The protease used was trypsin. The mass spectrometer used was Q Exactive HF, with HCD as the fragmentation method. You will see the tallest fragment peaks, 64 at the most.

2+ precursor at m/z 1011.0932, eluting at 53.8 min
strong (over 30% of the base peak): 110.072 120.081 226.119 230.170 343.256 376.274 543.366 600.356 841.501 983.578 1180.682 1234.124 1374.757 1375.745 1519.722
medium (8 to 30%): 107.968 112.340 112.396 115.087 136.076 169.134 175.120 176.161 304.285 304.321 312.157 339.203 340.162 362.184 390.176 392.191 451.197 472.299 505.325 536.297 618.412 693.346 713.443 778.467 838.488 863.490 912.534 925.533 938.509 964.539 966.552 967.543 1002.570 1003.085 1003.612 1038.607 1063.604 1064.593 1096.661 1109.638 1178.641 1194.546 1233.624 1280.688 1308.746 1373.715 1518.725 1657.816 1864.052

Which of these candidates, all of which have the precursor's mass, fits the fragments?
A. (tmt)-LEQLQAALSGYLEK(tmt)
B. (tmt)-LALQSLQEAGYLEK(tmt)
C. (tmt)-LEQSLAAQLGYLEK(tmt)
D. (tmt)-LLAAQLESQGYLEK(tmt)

A

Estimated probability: 0.99
Fragment assignments:
y(1) 376.274
y(2) 505.325
y(3) 618.412
y(5) 838.488
y(6) 925.533
y(7) 1038.607
y(8) 1109.638
y(9) 1180.682
y(10) 1308.746
b(1) 343.256
b(2) 472.299
b(3) 600.356
b(4) 713.443
b(5) 841.501
b(6) 912.534
b(7) 983.578
b(8) 1096.661
b(7)-NH3 966.552
prec-NH3++ 1002.570
imm(Y) 136.076
whole tag 230.170